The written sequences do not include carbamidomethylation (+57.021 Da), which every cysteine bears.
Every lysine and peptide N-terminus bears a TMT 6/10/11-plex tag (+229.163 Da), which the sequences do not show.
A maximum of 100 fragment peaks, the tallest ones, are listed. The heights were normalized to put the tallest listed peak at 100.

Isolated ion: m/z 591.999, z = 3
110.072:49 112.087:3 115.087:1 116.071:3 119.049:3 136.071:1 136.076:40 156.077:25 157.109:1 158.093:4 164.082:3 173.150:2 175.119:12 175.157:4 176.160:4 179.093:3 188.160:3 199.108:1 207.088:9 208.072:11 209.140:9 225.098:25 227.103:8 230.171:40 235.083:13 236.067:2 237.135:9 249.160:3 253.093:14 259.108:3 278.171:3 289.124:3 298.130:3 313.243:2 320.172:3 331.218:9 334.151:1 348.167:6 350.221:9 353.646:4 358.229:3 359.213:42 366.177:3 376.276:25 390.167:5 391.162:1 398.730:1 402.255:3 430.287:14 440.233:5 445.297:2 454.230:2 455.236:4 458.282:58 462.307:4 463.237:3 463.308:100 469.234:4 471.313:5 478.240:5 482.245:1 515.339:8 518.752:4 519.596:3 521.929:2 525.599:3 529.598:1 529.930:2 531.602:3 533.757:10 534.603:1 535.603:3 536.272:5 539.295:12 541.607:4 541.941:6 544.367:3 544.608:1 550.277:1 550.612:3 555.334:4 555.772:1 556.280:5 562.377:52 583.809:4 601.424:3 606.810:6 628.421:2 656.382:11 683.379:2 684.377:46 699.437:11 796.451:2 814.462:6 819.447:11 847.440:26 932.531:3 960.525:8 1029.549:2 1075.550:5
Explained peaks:
| m/z | ion |
|---|---|
| 110.072 | immonium H |
| 136.076 | immonium Y |
| 199.108 | internal PE-CO |
| 209.140 | internal HV-CO |
| 225.098 | internal N[+0.9840]H-CO |
| 227.103 | internal PE |
| 230.171 | intact tag |
| 237.135 | internal HV |
| 253.093 | internal N[+0.9840]H |
| 331.218 | a1 |
| 350.221 | y4(2+) |
| 359.213 | b1 |
| 366.177 | internal LN[+0.9840]H |
| 376.276 | y1 |
| 390.167 | internal PEY |
| 398.730 | y5-H2O(2+) |
| 430.287 | a2 |
| 445.297 | y2-H2O |
| 458.282 | b2 |
| 463.308 | y2 |
| 544.367 | y3-H2O |
| 555.334 | b3 |
| 562.377 | y3 |
| 606.810 | b8(2+) |
| 656.382 | a4 |
| 684.377 | b4 |
| 699.437 | y4 |
| 796.451 | y5-H2O |
| 814.462 | y5 |
| 819.447 | a5 |
| 847.440 | b5 |
| 932.531 | a6 |
| 960.525 | b6 |
| 1075.550 | b7 |
Candidates: {"EVPEYLN[+0.9840]HVSK": "confident"}
Modified residues: deamidation on N7 | Explained intensity: 71% | Cleavages seen: 10 of 10 | Order not shown by the fragments: none

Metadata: Organism: Mus musculus. Conditions of this sample: strain: C57BL/6 background; material: tibialis anterior muscle; health: mixed: healthy and Duchenne muscular dystrophy models; multiplexed genotypes: wild type, mdx, mdx52 (3 mice each); fraction: IEF fraction 49. Protease used: trypsin. Setup: Q Exactive, HCD.